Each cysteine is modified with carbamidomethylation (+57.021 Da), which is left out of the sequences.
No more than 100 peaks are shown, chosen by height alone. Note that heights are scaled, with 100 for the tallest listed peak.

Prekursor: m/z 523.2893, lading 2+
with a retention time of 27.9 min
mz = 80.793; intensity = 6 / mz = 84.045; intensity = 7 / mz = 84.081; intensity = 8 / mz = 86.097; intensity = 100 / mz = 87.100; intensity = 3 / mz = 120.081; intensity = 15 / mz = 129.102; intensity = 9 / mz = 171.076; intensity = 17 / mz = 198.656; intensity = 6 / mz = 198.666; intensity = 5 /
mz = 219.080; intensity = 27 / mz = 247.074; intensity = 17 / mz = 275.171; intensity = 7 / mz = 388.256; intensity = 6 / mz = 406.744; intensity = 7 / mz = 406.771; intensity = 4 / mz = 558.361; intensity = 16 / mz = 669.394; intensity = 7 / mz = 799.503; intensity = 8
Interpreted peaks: 84.045: immonium Q-NH3, 84.081: immonium K-NH3, 86.097: immonium L/I, 87.100: immonium L/I+i, 129.102: y1-H2O, 219.080: a2, 247.074: b2, 275.171: y3, 388.256: y4, 558.361: y6, 669.394: y7-NH3, 799.503: y8
Rank 1: DMLQGIIGAK (0.90)
Elemental formula: C45H80N12O14S | Monoisotopic mass: 1044.5638 Da | Intensity explained: 78% | Bonds covered: 4 of 9 | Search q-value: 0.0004 | Species: Homo sapiens | Neutral mass: 1044.564 Da | Order not fixed by the main ion series: D1-M2, L3-Q4, G5-I6, G8-K10

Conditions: Sample species: Homo sapiens. Proteins were cut into peptides with trypsin. Acquisition was done on Q Exactive.